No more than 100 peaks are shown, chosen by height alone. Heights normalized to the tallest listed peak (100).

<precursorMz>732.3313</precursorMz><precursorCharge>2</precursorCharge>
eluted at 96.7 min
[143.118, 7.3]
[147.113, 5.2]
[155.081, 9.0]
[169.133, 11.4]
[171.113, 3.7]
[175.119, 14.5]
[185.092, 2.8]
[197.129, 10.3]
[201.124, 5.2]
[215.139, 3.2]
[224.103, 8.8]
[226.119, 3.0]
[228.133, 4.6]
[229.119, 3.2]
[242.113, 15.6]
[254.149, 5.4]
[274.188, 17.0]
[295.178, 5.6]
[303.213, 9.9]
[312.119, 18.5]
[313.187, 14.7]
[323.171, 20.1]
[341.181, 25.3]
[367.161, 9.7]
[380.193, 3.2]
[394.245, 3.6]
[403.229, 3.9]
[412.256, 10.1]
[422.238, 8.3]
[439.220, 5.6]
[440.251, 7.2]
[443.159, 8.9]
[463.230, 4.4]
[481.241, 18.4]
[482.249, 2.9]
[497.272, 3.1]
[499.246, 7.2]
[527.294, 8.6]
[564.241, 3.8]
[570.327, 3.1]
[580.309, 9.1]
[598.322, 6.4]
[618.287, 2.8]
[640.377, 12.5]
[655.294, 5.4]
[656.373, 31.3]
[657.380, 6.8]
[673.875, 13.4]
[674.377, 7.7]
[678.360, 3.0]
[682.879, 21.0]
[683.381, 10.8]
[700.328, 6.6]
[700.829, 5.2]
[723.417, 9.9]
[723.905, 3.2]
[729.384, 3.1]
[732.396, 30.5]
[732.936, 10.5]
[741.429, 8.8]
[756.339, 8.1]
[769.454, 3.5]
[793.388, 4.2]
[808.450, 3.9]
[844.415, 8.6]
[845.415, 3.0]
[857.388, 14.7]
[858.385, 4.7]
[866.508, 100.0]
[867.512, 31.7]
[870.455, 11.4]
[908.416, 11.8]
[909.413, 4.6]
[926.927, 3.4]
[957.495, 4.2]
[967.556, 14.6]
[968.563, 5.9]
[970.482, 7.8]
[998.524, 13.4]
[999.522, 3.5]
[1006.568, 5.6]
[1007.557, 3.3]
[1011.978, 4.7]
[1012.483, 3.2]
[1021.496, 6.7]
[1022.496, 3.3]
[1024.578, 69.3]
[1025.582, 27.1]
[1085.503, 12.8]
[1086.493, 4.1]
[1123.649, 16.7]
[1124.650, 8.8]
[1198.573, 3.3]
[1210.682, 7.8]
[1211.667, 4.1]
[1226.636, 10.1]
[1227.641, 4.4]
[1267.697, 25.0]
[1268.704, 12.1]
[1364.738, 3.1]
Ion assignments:
| m/z | ion |
|---|---|
| 175.119 | y1 |
| 303.213 | y2 |
| 678.360 | y5 |
| 793.388 | y6 |
| 908.416 | y7 |
| 1021.496 | y8 |
| 312.119 | b3 |
| 443.159 | b4 |
| 729.384 | y6-CH4SO |
| 844.415 | y7-CH4SO |
| 957.495 | y8-CH4SO |
| 155.081 | a2 |
| 700.328 | p-CH4SO++ |
| 700.829 | p-CH4SO++ iso1 |
| 845.415 | y7-CH4SO iso1 |
| 909.413 | y7 iso1 |
| 1022.496 | y8 iso1 |
Call: (-17.03)-QAEMLDDLM(+15.99)DKR
ID confidence: 90%
Mods: cyclisation to pyroglutamate on the N-terminus and oxidation on M9 | Calculated monoisotopic mass: 1462.6432 Da | Explained intensity: 12% | Bonds covered: 7 of 11 | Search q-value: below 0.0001 | Taxon: Rattus norvegicus | Measured neutral mass: 1462.648 Da | Order taken from the database: Q1-E3, L8-D10
Probably co-isolated: VPGSVGTPLPGVEVR [z=2] - b2 197.129, b3 254.149, y2 274.188, b4 341.181, y3 403.229, b5 440.251, b6 497.272, b7 598.322, y6 656.373, y7 769.454, b9 808.450, y8 866.508, y9 967.556, y10 1024.578, y11 1123.649, y12 1210.682, y13 1267.697

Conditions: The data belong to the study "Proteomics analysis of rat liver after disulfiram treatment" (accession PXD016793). The analysed material came from Rattus norvegicus. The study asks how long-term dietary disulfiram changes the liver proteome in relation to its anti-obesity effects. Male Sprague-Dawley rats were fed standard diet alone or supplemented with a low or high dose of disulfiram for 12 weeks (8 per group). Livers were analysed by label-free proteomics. Conditions of this sample: strain: Sprague-Dawley; material: liver; treatment: disulfiram; dose: 100 mg/kg body weight; medium: standard diet; time: 12 weeks. Protease used: trypsin. Mass spectrometer: Q Exactive. Fragmentation method: HCD.